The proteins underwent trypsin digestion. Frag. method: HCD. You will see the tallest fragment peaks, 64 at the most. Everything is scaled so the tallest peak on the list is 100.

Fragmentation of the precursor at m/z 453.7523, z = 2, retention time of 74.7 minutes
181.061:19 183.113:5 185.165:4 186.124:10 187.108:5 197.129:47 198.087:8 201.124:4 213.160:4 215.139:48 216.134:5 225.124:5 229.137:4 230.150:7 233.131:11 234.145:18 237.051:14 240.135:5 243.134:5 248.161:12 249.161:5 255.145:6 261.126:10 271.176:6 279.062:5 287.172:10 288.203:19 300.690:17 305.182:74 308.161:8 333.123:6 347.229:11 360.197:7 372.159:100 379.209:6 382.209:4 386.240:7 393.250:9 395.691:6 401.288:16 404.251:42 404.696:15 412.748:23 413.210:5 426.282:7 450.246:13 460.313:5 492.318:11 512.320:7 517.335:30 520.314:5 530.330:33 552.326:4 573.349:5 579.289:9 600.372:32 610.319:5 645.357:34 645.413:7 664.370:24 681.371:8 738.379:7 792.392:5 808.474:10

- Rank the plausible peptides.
  EIM(+15.99)LVGTK
Certainty: confident, 99%
Lower-ranked matches: none

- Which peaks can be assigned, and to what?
  m/z 215.139: a2
m/z 225.124: b2-H2O
m/z 230.150: y2-H2O
m/z 243.134: b2
m/z 248.161: y2
m/z 287.172: y3-H2O
m/z 305.182: y3
m/z 360.197: int. M(+15.99)LV
m/z 372.159: b3-H2O
m/z 386.240: y4-H2O
m/z 404.251: y4
m/z 517.335: y5
m/z 600.372: y6-CH4SO
m/z 664.370: y6
Apparently also in the isolation window: NM(+15.99)DEILR, 2+, precursor 453.72. Ions: y2 288.203, y3 401.288, y4 530.330, y5 645.357, y6 792.392